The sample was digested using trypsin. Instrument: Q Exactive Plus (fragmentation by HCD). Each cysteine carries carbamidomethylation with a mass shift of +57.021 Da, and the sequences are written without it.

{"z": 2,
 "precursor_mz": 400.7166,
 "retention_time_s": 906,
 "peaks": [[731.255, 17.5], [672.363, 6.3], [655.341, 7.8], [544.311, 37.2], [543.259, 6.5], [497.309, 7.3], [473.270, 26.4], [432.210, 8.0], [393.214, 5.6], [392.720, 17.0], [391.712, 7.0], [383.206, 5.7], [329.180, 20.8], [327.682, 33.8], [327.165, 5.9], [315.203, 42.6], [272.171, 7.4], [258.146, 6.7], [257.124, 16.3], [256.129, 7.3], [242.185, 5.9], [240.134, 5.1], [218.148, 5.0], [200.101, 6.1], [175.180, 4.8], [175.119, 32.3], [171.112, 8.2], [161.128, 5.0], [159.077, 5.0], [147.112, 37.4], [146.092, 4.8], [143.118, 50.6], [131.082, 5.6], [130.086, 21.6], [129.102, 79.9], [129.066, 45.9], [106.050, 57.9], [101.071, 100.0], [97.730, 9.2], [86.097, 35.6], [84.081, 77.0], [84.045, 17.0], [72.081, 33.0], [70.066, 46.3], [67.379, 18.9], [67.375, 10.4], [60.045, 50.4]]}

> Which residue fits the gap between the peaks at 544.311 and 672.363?
The spacing of 128.052 matches glutamine (Q), whose residue mass is 128.059.

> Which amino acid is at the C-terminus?
K (lysine).

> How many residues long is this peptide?
Number of residues: 9.

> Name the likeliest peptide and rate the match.
GAQAASPAK, probability 99%

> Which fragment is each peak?
ion	m/z
a2	101.071
y1-H2O	129.102
K-NH3 immonium	84.081
S immonium	60.045
P immonium	70.066
b2	129.066
y3	315.203
y1	147.112
y6	544.311
y7-H2O²⁺	327.682
y5	473.270
y1-NH3	130.086
Q-NH3 immonium	84.045
b3	257.124
y7-NH3	655.341
int(ASP)	256.129
precursor-H2O²⁺	391.712
y7	672.363
int(AQ)	200.101
int(AASP)	327.165
int(AS-CO)	131.082
y2	218.148
int(AS)	159.077

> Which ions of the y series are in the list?
y1, y2, y3, y5, y6 and y7.

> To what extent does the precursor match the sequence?
The deviation from the calculated m/z of 400.7167 is -0.2 ppm.

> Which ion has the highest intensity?
The signal at m/z 101.071 is annotated a2: the first 2 residues (GA), charge 1+, minus CO.